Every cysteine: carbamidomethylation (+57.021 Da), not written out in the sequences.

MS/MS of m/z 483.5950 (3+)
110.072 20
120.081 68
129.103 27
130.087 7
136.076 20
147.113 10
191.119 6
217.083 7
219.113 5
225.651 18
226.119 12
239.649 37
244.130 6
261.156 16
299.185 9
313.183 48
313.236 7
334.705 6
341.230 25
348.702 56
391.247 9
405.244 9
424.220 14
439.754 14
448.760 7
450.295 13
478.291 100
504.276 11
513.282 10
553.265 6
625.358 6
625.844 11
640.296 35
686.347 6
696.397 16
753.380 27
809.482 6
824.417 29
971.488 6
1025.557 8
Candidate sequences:
* RALHFAISEYNK	99%
Modified residues: none; Formula: C66H101N19O18; Explained intensity: 91%; Order taken from the database: R1-L3
Ions assigned: 478.291 is b(4); 120.081 is Imm-F; 348.702 is b(6)^2+; 313.183 is b(5)^2+; 239.649 is b(4)^2+; 640.296 is y(5); 824.417 is y(7); 129.103 is y(1)-H2O; 753.380 is y(6); 341.230 is b(3); 110.072 is Imm-H; 136.076 is Imm-Y; 696.397 is b(6); 261.156 is y(2); 439.754 is b(8)-H2O^2+; 424.220 is y(3); 450.295 is a(4); 504.276 is b(9)-H2O^2+; 513.282 is b(9)^2+; 147.113 is y(1); 405.244 is b(7)^2+; 1025.557 is b(9); 313.236 is a(3); 130.087 is y(1)-NH3; 217.083 is internal SE; 448.760 is b(8)^2+; 625.358 is b(5); 809.482 is b(7); 244.130 is y(2)-NH3; 553.265 is y(4); 971.488 is y(8); 191.119 is internal FA-CO; 219.113 is internal FA

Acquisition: The biological material was derived from Homo sapiens. Fragmentation used: HCD.